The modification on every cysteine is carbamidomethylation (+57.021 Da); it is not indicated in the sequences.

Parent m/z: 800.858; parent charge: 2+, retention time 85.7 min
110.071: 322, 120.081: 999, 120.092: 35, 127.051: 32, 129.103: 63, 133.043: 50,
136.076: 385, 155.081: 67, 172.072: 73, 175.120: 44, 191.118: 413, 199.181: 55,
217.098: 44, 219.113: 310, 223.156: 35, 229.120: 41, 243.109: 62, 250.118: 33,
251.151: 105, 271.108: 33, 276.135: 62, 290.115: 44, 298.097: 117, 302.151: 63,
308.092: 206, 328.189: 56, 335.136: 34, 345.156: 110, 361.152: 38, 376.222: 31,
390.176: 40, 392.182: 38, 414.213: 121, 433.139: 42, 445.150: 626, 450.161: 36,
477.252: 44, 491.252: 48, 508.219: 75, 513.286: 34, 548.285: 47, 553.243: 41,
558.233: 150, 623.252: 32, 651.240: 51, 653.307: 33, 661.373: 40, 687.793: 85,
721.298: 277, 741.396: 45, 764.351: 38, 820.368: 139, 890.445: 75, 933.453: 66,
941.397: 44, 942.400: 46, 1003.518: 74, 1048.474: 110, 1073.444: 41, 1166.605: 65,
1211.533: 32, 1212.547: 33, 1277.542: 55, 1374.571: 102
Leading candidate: FAGNYDLVYLHCE, 0.99
Modifications: only the fixed ones | Matched intensity: 75% | Bonds covered: 10 of 12 | From protein: Uromodulin (UMOD, P07911) | Residues: 555-567 | Organism: Homo sapiens | Termini: one end was not made by the enzyme | Stretches of unproven order: F1-A2, C12-E13
Fragment matches:
110.071 immonium H
120.081 immonium F
133.043 immonium C(cam)
136.076 immonium Y
172.072 internal GN
191.118 a2
219.113 b2
223.156 internal LH-CO
229.120 internal DL
243.109 internal AGN
251.151 internal LH
276.135 b3
298.097 internal HC
308.092 y2
328.189 internal DLV
335.136 internal GNY
376.222 internal LVY
390.176 b4
392.182 internal YDL
414.213 internal YLH
445.150 y3
450.161 internal GNYD
491.252 internal YDLV
513.286 internal VYLH
553.243 b5
558.233 y4
651.240 b6-NH3
721.298 y5
820.368 y6
933.453 y7
1048.474 y8
1211.533 y9

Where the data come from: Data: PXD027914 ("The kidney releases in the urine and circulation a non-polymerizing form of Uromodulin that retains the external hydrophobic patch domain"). Derived from Homo sapiens. Recorded for this sample: material: urine; method: Orbitrap Exploris 480, FAIMS 3 compensation voltages, 180 min gradient. Digestion enzyme: trypsin. MS2 fragmentation method: HCD.